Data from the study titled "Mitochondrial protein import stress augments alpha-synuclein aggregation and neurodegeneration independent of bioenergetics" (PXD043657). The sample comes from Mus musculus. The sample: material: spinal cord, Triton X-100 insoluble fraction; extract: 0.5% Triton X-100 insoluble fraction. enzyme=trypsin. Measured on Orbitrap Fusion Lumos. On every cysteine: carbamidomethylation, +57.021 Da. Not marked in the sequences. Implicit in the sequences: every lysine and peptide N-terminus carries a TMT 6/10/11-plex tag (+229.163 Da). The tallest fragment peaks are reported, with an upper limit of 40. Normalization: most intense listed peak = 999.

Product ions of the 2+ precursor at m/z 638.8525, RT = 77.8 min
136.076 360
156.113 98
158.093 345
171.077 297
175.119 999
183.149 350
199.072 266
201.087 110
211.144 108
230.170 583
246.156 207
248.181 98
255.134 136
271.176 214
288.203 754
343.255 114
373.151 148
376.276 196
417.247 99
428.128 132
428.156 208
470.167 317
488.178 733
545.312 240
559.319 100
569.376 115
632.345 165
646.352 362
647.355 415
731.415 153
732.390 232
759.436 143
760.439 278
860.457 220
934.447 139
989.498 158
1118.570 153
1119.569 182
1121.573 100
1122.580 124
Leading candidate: LSDSVEELR
How sure: 99%
Mods: only the fixed ones
Calculated monoisotopic mass: 1275.6873 Da
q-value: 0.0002
Protein: Isoform 2 of Mitochondrial import receptor subunit TOM34 (Tomm34, Q9CYG7-2)
Residues: 5-13
Precursor neutral mass: 1275.690 Da
Residues the ladder does not order: S2-D3
Assigned peaks:
ion	m/z
y1-NH3	158.093
y1	175.119
tag ion	230.170
y2-NH3	271.176
y2	288.203
b1	343.255
y3	417.247
b3	545.312
b4	632.345
b5	731.415
y6	732.390
b6	860.457
y8	934.447
b7	989.498